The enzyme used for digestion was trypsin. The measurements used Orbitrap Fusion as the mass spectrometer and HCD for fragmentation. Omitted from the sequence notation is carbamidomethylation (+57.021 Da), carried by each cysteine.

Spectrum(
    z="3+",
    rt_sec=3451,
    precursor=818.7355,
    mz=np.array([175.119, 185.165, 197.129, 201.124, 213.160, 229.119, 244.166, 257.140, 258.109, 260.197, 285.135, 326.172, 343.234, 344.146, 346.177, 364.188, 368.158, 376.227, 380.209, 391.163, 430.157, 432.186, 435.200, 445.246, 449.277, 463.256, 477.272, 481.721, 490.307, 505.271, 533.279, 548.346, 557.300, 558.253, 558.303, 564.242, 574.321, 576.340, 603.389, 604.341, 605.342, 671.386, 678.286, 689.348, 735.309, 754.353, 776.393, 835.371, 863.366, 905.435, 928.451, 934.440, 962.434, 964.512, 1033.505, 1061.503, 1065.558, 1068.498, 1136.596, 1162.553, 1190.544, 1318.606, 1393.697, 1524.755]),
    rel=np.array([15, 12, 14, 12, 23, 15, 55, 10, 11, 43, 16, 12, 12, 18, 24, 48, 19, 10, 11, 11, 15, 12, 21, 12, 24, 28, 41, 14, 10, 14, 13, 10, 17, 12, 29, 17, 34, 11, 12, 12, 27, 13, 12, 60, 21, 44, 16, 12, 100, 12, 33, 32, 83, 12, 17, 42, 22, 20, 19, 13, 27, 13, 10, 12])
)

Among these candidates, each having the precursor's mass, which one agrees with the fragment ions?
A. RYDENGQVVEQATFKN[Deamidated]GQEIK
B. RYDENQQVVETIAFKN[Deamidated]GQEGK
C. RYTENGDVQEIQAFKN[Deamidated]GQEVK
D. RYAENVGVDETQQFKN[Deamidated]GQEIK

A, peptide RYDENGQVVEQATFKN[Deamidated]GQEIK. The b and y ions that match come to 20 for A, 4 for B, 0 for C and 4 for D.

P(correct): 0.99
Fragment annotation:
201.124 → int(VE-CO)
229.119 → int(VE)
258.109 → int(EQ)
260.197 → y(2)
368.158 → b(6)^2
430.157 → int(N[Deamidated]GQE)
432.186 → b(7)^2
435.200 → b(3)
481.721 → b(8)^2
533.279 → y(9)^2
557.300 → y(5)-NH3
564.242 → b(4)
574.321 → y(5)
678.286 → b(5)
689.348 → y(6)
735.309 → b(6)
835.371 → a(7)
863.366 → b(7)
934.440 → a(8)
962.434 → b(8)
964.512 → y(8)
1033.505 → a(9)
1061.503 → b(9)
1065.558 → y(9)
1136.596 → y(10)
1162.553 → a(10)
1190.544 → b(10)
1318.606 → b(11)
1393.697 → y(12)